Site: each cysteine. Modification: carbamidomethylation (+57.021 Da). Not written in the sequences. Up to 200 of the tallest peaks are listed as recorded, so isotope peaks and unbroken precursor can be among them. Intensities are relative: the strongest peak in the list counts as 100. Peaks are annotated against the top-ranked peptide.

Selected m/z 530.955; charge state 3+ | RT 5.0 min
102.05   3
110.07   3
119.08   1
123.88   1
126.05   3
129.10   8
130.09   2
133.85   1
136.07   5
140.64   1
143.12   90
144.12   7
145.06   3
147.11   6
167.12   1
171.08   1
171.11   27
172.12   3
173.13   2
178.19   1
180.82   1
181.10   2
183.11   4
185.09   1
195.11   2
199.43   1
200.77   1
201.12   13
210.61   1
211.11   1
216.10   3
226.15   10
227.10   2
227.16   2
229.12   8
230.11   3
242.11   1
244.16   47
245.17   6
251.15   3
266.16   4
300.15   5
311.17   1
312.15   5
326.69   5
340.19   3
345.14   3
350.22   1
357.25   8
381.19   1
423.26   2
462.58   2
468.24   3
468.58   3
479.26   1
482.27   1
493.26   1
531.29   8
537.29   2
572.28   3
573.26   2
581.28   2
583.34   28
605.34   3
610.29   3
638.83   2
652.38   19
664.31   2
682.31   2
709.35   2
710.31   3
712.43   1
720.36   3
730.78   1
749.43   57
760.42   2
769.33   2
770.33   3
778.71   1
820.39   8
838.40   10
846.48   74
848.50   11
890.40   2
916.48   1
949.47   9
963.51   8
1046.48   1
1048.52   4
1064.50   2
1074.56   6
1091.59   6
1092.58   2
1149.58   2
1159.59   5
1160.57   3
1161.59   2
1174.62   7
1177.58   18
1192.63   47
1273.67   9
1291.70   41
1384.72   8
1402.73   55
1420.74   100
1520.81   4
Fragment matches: 147.11 y1, 244.16 y2, 357.25 y3, 583.34 y5, 848.50 y7, 963.51 y8, 482.27 y8 2+, 1091.59 y9, 1192.63 y10, 1291.70 y11, 1420.74 y12, 171.11 b2, 300.15 b3, 129.10 y1-H2O, 130.09 y1-NH3, 226.15 y2-H2O, 1074.56 y9-NH3, 537.29 y9-H2O 2+, 1174.62 y10-H2O, 1402.73 y12-H2O, 143.12 a2, 173.13 internal VT-CO, 183.11 internal VT-H2O, 201.12 internal VT, 211.11 internal VE-H2O, 227.10 internal PE, 229.12 internal VE, 230.11 internal TQ, 266.16 internal HK, 340.19 internal PEL, 345.14 internal TQD, 102.05 imm(E), 110.07 imm(H), 144.12 a2 isotope, 172.12 b2 isotope, 227.16 y2-H2O isotope, 245.17 y2 isotope
Peptide call: AVEVTQDHKPELPK - confident, 99%
Modified residues: none
Formula: C70H115N19O23
Monoisotopic mass: 1589.8413 Da
Intensity explained: 63%
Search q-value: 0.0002
Stretches of unproven order: A1-V2, H8-K9, P10-E11

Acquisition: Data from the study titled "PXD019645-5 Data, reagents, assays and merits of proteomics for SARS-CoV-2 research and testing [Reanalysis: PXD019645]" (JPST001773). Cell lysate digested and fractionated offline (about 48 fractions); fractions analysed by LC-MS/MS on an Orbitrap Fusion Lumos, processed with MaxQuant. The enzyme used for digestion was trypsin. Tandem mass spectra were obtained on Orbitrap Fusion Lumos.